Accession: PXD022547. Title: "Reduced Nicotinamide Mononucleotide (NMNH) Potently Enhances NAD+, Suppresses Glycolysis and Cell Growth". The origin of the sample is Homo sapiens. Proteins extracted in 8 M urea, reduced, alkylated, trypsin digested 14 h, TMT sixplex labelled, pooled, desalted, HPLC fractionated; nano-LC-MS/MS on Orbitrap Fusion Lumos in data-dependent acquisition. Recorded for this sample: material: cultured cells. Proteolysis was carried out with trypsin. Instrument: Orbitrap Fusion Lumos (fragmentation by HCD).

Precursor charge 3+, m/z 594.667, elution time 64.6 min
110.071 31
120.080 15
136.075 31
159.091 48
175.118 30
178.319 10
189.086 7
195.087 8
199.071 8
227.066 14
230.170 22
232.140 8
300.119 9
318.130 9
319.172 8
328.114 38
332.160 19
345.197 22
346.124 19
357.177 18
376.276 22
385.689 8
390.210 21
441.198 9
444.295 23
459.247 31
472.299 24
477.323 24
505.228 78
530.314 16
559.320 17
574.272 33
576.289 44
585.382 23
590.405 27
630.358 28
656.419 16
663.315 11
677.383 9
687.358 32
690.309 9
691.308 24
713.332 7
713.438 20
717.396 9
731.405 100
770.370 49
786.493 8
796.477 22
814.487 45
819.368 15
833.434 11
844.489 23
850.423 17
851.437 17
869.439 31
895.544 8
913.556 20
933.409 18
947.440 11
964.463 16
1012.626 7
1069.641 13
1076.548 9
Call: (+229.16)-LEIAGTVVGHWAGSR
Assignment confidence: 0.99
Mods: a TMT 6/10/11-plex tag on the N-terminus
Monoisotopic mass: 1780.9787 Da
Intensity explained: 37%
Bonds covered: 12 of 14
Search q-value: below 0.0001
Protein's organism: Homo sapiens
Observed mass: 1780.979 Da
What each peak is:
y7	770.37
W immonium	159.09
b6	814.49
y5	576.29
H immonium	110.07
y8	869.44
y1	175.12
b2	472.30
b3	585.38
cleaved tag	230.17
b6-H2O	796.48
y4	390.21
b7	913.56
b5	713.44
y6^2+	357.18
b4	656.42
b9	1069.64
y7^2+	385.69
y3	319.17
b7-H2O	895.54
a6	786.49
b8	1012.63